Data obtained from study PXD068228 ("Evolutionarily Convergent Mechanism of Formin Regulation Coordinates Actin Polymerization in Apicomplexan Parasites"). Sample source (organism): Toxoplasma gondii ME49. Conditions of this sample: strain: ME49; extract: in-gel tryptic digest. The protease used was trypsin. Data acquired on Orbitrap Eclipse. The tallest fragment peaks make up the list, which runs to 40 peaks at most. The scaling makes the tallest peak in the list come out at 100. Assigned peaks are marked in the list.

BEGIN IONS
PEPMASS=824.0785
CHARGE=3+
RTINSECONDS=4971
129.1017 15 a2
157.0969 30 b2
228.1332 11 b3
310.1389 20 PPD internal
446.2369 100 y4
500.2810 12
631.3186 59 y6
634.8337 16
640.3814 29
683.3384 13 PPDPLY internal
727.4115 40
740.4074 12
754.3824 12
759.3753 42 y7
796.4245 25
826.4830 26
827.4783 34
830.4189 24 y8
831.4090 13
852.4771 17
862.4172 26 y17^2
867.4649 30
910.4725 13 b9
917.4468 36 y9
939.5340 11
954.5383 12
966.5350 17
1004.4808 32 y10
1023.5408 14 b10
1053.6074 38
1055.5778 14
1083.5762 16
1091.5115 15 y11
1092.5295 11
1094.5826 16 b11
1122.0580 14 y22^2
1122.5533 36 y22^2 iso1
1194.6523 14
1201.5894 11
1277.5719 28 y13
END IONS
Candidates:
1) GVAPPDPLYIAVGESSSAQGQPSSR (almost certain, 99%)
Modifications: none
Calculated mass: 2469.2136 Da
Mass error: +0.0 ppm
Share of listed intensity explained: 57%
Bond coverage: 14 of 24
Species: Toxoplasma gondii
Observed mass: 2469.214 Da
Order not fixed by the main ion series: G1-V2, P4-L8, G13-E14, G20-Q21, P22-R25